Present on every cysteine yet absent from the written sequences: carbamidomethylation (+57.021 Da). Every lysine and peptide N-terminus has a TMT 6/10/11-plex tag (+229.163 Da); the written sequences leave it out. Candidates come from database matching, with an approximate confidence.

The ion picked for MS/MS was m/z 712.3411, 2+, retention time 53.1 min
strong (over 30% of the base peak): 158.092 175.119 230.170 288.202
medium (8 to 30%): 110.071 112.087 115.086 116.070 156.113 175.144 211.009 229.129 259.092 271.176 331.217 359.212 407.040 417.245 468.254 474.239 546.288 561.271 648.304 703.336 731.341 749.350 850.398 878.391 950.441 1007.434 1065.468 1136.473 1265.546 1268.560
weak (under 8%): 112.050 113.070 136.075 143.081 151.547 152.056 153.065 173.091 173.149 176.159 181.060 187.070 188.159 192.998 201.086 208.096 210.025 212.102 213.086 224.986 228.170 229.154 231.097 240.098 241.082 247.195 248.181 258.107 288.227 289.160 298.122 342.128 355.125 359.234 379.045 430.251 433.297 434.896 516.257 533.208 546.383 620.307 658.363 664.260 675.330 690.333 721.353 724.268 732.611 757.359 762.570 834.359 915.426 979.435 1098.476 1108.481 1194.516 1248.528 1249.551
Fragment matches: 175.119 = y1 | 288.202 = y2 | 417.245 = y3 | 546.288 = y4 | 675.330 = y5 | 950.441 = y8 | 1065.468 = y9 | 359.212 = b1 | 474.239 = b2 | 561.271 = b3 | 648.304 = b4 | 749.350 = b5 | 878.391 = b6 | 1007.434 = b7 | 1136.473 = b8 | 1249.551 = b9 | 158.092 = y1-NH3 | 271.176 = y2-NH3 | 731.341 = b5-H2O | 331.217 = a1 | 620.307 = a4 | 721.353 = a5 | 850.398 = a6 | 979.435 = a7 | 1108.481 = a8 | 703.336 = prec-H2O^2+ | 213.086 = int. TE-H2O | 231.097 = int. TE | 241.082 = int. EE-H2O | 259.092 = int. EE | 112.087 = imm(R-NH3) | 230.170 = cleaved tag
Candidate peptides:
#1 EDSSTEEELR [99%]
Modifications: only the fixed ones
Formula: C54[13C]4H95N14[15N]O26
Theoretical neutral mass: 1422.6677 Da
Explained intensity: 61%
Protein: Protein SERAC1 (SERAC1, Q96JX3)
Residues: 203-212
Protein's organism: Homo sapiens
Measured neutral mass: 1422.668 Da
Stretches of unproven order: none

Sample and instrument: The sample was sourced from Homo sapiens. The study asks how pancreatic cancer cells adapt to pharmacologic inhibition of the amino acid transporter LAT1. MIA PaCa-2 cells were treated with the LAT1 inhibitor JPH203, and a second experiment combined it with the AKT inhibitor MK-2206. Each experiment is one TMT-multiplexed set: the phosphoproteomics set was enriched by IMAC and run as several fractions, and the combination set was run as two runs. Digestion was done with trypsin. Acquisition instrument: Q Exactive.